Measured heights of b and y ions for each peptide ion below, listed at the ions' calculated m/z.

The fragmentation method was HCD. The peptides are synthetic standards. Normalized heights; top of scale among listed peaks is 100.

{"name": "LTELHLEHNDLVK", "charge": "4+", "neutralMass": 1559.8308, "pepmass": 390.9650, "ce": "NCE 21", "peaks": [[147.11, 5.00, "y_1"], [215.14, 4.00, "b_2"], [246.18, 2.00, "y_2"], [359.27, 2.00, "y_3"], [363.20, 2.00, "y_6^2"], [368.86, 2.00, "y_9^3"], [401.53, 2.00, "b_10^3"], [406.56, 5.00, "y_10^3"], [449.57, 11.00, "y_11^3"], [474.29, 1.00, "y_4"], [483.26, 100.00, "y_12^3"], [484.26, 5.00, "y_8^2"], [487.26, 5.00, "b_8^2"], [552.79, 7.00, "y_9^2"], [588.34, 2.00, "y_5"], [601.79, 5.00, "b_10^2"], [609.34, 14.00, "y_10^2"], [673.86, 3.00, "y_11^2"]]}

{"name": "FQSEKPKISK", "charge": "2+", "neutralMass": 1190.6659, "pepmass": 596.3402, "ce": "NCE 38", "peaks": [[147.11, 30.00, "y_1"], [234.14, 54.00, "y_2"], [276.13, 50.98, "b_2"], [347.23, 23.00, "y_3"], [363.17, 12.00, "b_3"], [458.78, 7.00, "y_8^2"], [572.38, 100.00, "y_5"], [700.47, 18.99, "y_6"], [829.51, 9.00, "y_7"], [916.55, 77.98, "y_8"], [958.54, 6.00, "b_8"]]}

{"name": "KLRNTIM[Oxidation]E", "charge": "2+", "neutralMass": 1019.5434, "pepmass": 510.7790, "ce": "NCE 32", "peaks": [[148.06, 20.25, "y_1"], [295.10, 100.00, "y_2"], [307.19, 6.33, "b_5^2"], [363.73, 32.91, "b_6^2"], [398.29, 6.33, "b_3"], [408.18, 5.06, "y_3"], [437.25, 32.91, "b_7^2"], [512.33, 5.06, "b_4"], [613.38, 21.52, "b_5"], [726.46, 96.19, "b_6"], [779.37, 21.52, "y_6"], [873.50, 6.33, "b_7"], [892.46, 29.13, "y_7"]]}

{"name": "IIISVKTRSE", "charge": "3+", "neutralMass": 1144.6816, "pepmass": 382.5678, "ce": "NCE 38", "peaks": [[148.06, 2.00, "y_1"], [227.18, 21.00, "b_2"], [235.09, 4.00, "y_2"], [310.67, 18.99, "y_5^2"], [360.21, 10.00, "y_6^2"], [391.19, 10.00, "y_3"], [403.72, 31.01, "y_7^2"], [460.26, 11.00, "y_8^2"], [492.24, 60.99, "y_4"], [620.34, 83.98, "y_5"], [719.40, 29.00, "y_6"], [806.44, 100.00, "y_7"], [919.52, 7.00, "y_8"]]}

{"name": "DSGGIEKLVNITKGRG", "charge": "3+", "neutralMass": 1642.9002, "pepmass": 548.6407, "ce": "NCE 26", "peaks": [[203.07, 27.27, "b_2"], [259.66, 9.09, "y_5^2"], [289.16, 13.64, "y_3"], [316.20, 9.09, "y_6^2"], [317.11, 22.73, "b_4"], [373.22, 18.18, "y_7^2"], [417.26, 18.18, "y_4"], [422.75, 9.09, "y_8^2"], [430.19, 9.09, "b_5"], [479.30, 9.09, "y_9^2"], [507.27, 13.64, "b_10^2"], [518.30, 54.54, "y_5"], [563.81, 4.54, "b_11^2"], [607.86, 63.62, "y_11^2"], [631.39, 13.64, "y_6"], [664.41, 22.73, "y_12^2"], [692.92, 31.81, "y_13^2"], [721.43, 100.00, "y_14^2"], [745.43, 22.73, "y_7"], [800.41, 13.64, "b_8"], [899.48, 9.09, "b_9"], [1013.53, 13.64, "b_10"]]}

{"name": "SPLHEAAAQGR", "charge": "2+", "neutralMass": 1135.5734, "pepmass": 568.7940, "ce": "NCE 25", "peaks": [[175.12, 4.00, "y_1"], [185.09, 11.00, "b_2"], [232.14, 5.00, "y_2"], [298.18, 11.00, "b_3"], [360.20, 5.00, "y_3"], [420.21, 100.00, "y_8^2"], [431.24, 18.01, "y_4"], [435.24, 30.00, "b_4"], [476.75, 56.01, "y_9^2"], [481.74, 2.00, "b_10^2"], [502.27, 21.00, "y_5"], [525.28, 28.00, "y_10^2"], [564.28, 28.00, "b_5"], [573.31, 52.98, "y_6"], [635.31, 14.00, "b_6"], [702.35, 68.02, "y_7"], [706.35, 10.00, "b_7"], [777.39, 4.00, "b_8"], [839.41, 40.99, "y_8"], [905.45, 4.00, "b_9"], [952.50, 15.00, "y_9"], [962.47, 3.00, "b_10"]]}

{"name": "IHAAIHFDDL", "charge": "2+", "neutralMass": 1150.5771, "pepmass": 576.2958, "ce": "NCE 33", "peaks": [[132.10, 4.00, "y_1"], [247.13, 9.00, "y_2"], [251.15, 100.00, "b_2"], [322.19, 43.99, "b_3"], [362.16, 3.00, "y_3"], [393.22, 50.00, "b_4"], [395.72, 3.00, "b_7^2"], [453.24, 13.00, "b_8^2"], [506.31, 14.00, "b_5"], [509.22, 5.00, "y_4"], [510.75, 27.00, "b_9^2"], [519.75, 87.01, "y_9^2"], [643.37, 12.00, "b_6"], [646.28, 34.01, "y_5"], [759.37, 6.00, "y_6"], [790.44, 3.00, "b_7"], [830.40, 11.00, "y_7"], [901.44, 46.00, "y_8"], [1020.49, 2.00, "b_9"], [1038.50, 5.00, "y_9"]]}

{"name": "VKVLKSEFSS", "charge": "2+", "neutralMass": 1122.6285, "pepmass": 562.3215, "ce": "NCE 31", "peaks": [[106.05, 13.00, "y_1"], [193.08, 29.00, "y_2"], [228.17, 56.01, "b_2"], [327.24, 27.00, "b_3"], [340.15, 7.00, "y_3"], [440.32, 10.00, "b_4"], [466.28, 2.00, "b_8^2"], [509.80, 7.00, "b_9^2"], [512.79, 50.00, "y_9^2"], [556.22, 3.00, "y_5"], [568.42, 4.00, "b_5"], [655.45, 3.00, "b_6"], [684.32, 32.01, "y_6"], [784.49, 5.00, "b_7"], [797.40, 50.98, "y_7"], [896.47, 100.00, "y_8"], [931.56, 17.00, "b_8"], [1018.59, 7.00, "b_9"], [1024.57, 7.00, "y_9"]]}

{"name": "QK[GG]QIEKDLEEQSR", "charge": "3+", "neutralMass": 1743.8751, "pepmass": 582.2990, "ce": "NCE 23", "peaks": [[262.15, 7.00, "y_2"], [324.65, 6.00, "y_5^2"], [371.20, 11.00, "b_2"], [381.19, 10.00, "y_6^2"], [390.21, 18.01, "y_3"], [492.76, 11.00, "b_7^2"], [502.75, 36.01, "y_8^2"], [519.25, 71.00, "y_4"], [549.30, 28.00, "b_8^2"], [567.28, 49.00, "y_9^2"], [613.82, 25.00, "b_9^2"], [623.82, 37.99, "y_10^2"], [648.29, 100.00, "y_5"], [678.34, 11.00, "b_10^2"], [687.85, 74.02, "y_11^2"], [741.39, 13.00, "b_5"], [742.37, 10.00, "b_11^2"], [761.38, 37.99, "y_6"], [808.92, 9.00, "y_12^2"], [876.41, 41.99, "y_7"], [1004.50, 10.00, "y_8"]]}